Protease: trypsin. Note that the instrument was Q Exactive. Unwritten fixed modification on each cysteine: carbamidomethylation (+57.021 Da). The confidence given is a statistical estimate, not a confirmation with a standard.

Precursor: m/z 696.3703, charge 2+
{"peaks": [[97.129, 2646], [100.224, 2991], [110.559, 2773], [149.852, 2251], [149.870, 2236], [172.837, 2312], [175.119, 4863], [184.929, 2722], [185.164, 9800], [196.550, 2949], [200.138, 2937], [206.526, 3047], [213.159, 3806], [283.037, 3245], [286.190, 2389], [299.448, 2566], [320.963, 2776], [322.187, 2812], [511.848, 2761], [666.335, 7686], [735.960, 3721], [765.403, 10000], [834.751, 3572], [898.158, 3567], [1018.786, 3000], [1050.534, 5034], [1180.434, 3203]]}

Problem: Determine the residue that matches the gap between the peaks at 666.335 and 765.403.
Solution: Gap: 99.068 | Match: valine (V) | Residue mass: 99.068

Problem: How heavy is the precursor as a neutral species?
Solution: Neutral mass = 2 × (m/z − 1.00728) = 1390.726 Da.

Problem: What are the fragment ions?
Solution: 175.12 -> y1, 322.19 -> y2, 666.34 -> y5, 765.40 -> y6, 1050.53 -> y9, 213.16 -> b2, 185.16 -> a2

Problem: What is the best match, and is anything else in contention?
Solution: VLEGDLVMNVFR [99%]

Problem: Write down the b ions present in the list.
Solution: b2.